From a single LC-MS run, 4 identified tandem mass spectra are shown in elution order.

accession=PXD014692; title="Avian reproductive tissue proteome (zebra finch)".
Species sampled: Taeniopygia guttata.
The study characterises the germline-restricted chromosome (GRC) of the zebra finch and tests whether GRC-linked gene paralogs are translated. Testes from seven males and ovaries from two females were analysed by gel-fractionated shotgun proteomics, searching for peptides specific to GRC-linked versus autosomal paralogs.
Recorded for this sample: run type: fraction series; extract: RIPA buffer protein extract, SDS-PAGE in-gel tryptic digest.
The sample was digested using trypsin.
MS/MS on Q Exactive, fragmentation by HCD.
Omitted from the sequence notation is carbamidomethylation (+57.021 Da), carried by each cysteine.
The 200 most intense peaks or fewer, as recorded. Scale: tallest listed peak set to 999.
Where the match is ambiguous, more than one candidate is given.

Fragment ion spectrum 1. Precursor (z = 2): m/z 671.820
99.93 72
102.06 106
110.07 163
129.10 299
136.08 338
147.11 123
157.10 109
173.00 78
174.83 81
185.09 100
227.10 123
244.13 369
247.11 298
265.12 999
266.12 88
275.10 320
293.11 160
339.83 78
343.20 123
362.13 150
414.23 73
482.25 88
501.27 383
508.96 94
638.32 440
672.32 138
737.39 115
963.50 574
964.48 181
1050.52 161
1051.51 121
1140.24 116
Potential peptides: {"EYSPEVHSAVD[Dehydrated]K": "90%"}
Ion assignments: a1 at 102.06, immonium H at 110.07, y1-H2O at 129.10, immonium Y at 136.08, y1 at 147.11, internal-SP-CO at 157.10, internal-SP at 185.09, y2-NH3 at 227.10, y2 at 244.13, a2 at 265.12, a2 13C at 266.12, b2-H2O at 275.10, b2 at 293.11, y3 at 343.20, b3-H2O at 362.13, y4 at 414.23, y9^2+ at 482.25, y5 at 501.27, y6 at 638.32, y7 at 737.39, y9 at 963.50, y10 at 1050.52

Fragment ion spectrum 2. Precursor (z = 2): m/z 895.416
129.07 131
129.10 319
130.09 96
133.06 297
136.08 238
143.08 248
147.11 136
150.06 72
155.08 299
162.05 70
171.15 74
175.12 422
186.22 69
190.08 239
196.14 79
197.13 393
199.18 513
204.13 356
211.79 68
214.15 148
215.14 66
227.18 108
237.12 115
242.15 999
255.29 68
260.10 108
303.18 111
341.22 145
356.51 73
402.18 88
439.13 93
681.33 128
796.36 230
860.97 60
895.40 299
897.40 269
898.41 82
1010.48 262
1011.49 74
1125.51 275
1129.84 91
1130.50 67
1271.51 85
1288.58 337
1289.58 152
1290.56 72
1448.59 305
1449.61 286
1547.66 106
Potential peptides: {"AAVVCYDLTDSGSFQR picked at isotope +1": "99%"}
Ion assignments: immonium Y at 136.08, b2 at 143.08, y1 at 175.12, internal-LT-H2O at 197.13, a3 at 214.15, internal-LT at 215.14, b3 at 242.15, internal-VC at 260.10, y2 at 303.18, b4 at 341.22, internal-CYD at 439.13, y6 at 681.33, y7 at 796.36, y8 at 897.40, y9 at 1010.48, y10 at 1125.51, y11 at 1288.58, y11 13C at 1289.58, y12 at 1448.59, y13 at 1547.66

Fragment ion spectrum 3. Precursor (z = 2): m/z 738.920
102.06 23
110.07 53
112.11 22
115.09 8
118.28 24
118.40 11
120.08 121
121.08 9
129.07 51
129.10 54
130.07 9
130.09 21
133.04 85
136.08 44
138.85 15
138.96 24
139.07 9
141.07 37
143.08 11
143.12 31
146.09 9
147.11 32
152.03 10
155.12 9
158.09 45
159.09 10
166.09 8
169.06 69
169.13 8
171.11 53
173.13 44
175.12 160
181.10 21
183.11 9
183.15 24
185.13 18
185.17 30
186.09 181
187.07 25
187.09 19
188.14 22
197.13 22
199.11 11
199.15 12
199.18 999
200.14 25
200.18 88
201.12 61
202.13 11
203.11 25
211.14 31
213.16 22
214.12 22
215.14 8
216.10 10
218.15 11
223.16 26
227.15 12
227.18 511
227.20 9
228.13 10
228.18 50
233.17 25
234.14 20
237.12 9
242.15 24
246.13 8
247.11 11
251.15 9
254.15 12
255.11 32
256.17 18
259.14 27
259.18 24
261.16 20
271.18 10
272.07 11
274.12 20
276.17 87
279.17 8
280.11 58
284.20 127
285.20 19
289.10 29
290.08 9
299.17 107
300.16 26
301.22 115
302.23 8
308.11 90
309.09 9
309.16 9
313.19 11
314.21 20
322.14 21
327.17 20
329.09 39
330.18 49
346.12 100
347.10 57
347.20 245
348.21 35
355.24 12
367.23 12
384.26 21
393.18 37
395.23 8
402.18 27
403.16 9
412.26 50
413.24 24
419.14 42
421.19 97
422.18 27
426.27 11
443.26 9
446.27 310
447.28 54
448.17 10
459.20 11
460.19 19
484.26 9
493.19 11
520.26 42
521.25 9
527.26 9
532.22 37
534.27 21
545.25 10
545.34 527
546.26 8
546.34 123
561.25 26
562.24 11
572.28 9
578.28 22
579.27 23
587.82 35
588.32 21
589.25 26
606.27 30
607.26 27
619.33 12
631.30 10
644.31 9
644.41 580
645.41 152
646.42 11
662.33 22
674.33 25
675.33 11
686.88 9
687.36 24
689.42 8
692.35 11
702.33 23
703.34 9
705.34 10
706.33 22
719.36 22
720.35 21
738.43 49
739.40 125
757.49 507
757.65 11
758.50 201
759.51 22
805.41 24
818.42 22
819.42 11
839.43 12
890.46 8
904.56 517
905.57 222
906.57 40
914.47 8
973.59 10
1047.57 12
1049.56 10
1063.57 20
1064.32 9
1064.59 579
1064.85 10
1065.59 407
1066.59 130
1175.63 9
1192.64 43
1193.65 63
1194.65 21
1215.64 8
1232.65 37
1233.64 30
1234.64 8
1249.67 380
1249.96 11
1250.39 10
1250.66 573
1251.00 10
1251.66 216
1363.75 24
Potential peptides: {"LLGQCFLVVVATR picked at isotope +1": "90%"}
Ion assignments: immonium F at 120.08, immonium F 13C at 121.08, immonium C(cam) at 133.04, internal-LG-CO at 143.12, y1-NH3 at 158.09, internal-LG at 171.11, y1 at 175.12, internal-LV-CO at 185.17, internal-GQ at 186.09, internal-GQ 13C at 187.09, a2 at 199.18, a2 13C at 200.18, internal-LV at 213.16, b2 at 227.18, b2 13C at 228.18, internal-FL-CO at 233.17, y2-NH3 at 259.14, internal-FL at 261.16, y2 at 276.17, internal-CF-CO at 280.11, b3 at 284.20, b3 13C at 285.20, internal-QC at 289.10, internal-LGQ at 299.17, internal-CF at 308.11, y3-NH3 at 330.18, internal-GQC at 346.12, y3 at 347.20, y3 13C at 348.21, a4 at 384.26, b4-NH3 at 395.23, b4 at 412.26, internal-CFL at 421.19, y4 at 446.27, y4 13C at 447.28, internal-LGQC at 459.20, internal-GQCF at 493.19, internal-CFLV at 520.26, y5 at 545.34, y5 13C at 546.34, b5 at 572.28, y10-H2O^2+ at 587.82, y10-H2O^2+ 13C at 588.32, y6 at 644.41, y6 13C at 645.41, y6 13C2 at 646.42, b6-NH3 at 702.33, b6 at 719.36, parent^2+ at 738.43, y7 at 757.49, y7 13C at 758.50, y8 at 904.56, y8 13C at 905.57, y8 13C2 at 906.57, y9-NH3 at 1047.57, y9 at 1064.59, y9 13C at 1065.59, y9 13C2 at 1066.59, y10-NH3 at 1175.63, y10 at 1192.64, y10 13C at 1193.65, y10 13C2 at 1194.65, y11-NH3 at 1232.65, y11-NH3 13C at 1233.64, y11-NH3 13C2 at 1234.64, y11 at 1249.67

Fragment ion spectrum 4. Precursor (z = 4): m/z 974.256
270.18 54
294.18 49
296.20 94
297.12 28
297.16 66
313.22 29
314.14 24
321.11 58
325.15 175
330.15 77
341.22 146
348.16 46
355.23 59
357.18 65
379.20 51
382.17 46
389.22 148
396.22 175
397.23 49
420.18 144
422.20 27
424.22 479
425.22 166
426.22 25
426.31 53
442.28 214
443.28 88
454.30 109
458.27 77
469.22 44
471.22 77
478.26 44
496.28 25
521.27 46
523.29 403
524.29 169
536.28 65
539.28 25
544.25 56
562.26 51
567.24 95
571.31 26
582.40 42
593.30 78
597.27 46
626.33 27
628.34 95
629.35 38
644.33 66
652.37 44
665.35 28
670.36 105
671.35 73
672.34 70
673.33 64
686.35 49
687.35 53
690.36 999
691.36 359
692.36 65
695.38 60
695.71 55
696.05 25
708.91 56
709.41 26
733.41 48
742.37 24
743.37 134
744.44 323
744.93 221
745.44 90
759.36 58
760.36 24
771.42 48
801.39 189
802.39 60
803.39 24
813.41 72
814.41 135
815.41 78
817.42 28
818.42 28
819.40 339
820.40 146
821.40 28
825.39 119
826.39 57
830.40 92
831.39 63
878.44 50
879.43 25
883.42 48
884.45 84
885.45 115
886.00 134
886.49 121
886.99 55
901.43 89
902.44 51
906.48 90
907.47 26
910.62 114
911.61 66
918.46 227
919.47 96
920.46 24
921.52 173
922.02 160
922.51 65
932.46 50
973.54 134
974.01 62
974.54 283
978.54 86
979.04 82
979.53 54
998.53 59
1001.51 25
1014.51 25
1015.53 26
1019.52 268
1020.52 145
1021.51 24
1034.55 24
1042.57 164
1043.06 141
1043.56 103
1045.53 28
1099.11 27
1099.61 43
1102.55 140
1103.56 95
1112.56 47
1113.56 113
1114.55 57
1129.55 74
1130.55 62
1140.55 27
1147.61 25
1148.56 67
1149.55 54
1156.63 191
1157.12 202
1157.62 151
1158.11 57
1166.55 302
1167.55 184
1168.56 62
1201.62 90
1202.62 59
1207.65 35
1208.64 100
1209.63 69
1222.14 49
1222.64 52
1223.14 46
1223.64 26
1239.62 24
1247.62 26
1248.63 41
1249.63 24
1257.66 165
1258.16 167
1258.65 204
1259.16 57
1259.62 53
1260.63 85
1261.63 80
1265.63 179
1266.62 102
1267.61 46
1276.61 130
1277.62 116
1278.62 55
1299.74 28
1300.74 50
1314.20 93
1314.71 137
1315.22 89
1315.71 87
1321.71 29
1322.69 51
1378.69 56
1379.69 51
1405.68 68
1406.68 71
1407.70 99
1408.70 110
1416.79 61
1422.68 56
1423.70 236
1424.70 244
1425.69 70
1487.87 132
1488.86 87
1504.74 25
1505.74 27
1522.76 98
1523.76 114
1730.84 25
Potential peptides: {"VGLAIKPGTTVEHLAPWANQIDMALVM[Oxidation]TVEPGFGGQK picked at isotope +2": "99%"}
Ion assignments: b3 at 270.18, y6^2+ at 297.16, a4 at 313.22, internal-ANQ at 314.14, internal-VM[Oxidation]T-H2O at 330.15, b4 at 341.22, internal-VM[Oxidation]T at 348.16, internal-GLAI at 355.23, internal-QID at 357.18, y4 at 389.22, internal-APWA at 426.22, a5 at 426.31, b5 at 454.30, internal-PWAN at 469.22, internal-NQID at 471.22, y5 at 536.28, internal-PGFGGQ at 544.25, b6 at 582.40, y6 at 593.30, b13^2+ at 652.37, y7-NH3 at 673.33, y7 at 690.36, y7 13C at 691.36, y7 13C2 at 692.36, b20^3+ at 695.38, b20^3+ 13C at 695.71, b20^3+ 13C2 at 696.05, b14^2+ at 708.91, b14^2+ 13C at 709.41, b15^2+ at 744.44, b15^2+ 13C at 744.93, b15^2+ 13C2 at 745.44, b22^3+ at 771.42, y8-H2O at 801.39, y8-H2O 13C at 802.39, y8-H2O 13C2 at 803.39, y8 at 819.40, y8 13C at 820.40, y8 13C2 at 821.40, b17^2+ at 886.00, y9-NH3 at 901.43, y9 at 918.46, y9 13C at 919.47, b18^2+ at 921.52, b18^2+ 13C at 922.02, b18^2+ 13C2 at 922.51, b19^2+ at 978.54, b19^2+ 13C at 979.04, y10-H2O at 1001.51, y10 at 1019.52, y10 13C at 1020.52, y10 13C2 at 1021.51, b20^2+ at 1042.57, b20^2+ 13C at 1043.06, b20^2+ 13C2 at 1043.56, b21^2+ at 1099.11, b21^2+ 13C at 1099.61, y11-CH4SO at 1102.55, y11-CH4SO 13C at 1103.56, b22-H2O^2+ at 1147.61, y11-H2O at 1148.56, y11-H2O 13C at 1149.55, b22^2+ at 1156.63, y11 at 1166.55, y11 13C at 1167.55, y11 13C2 at 1168.56, y12-CH4SO at 1201.62, y12-CH4SO 13C at 1202.62, b23^2+ at 1222.14, b23^2+ 13C at 1222.64, b23^2+ 13C2 at 1223.14, b23^2+ 13C3 at 1223.64, y12-H2O at 1247.62, y12-H2O 13C at 1248.63, y12-H2O 13C2 at 1249.63, b24^2+ at 1257.66, b24^2+ 13C at 1258.16, y12 at 1265.63, b25^2+ at 1314.20, y13-CH4SO at 1314.71, y13-CH4SO 13C at 1315.71, y13 at 1378.69, y13 13C at 1379.69, b14 at 1416.79, b15 at 1487.87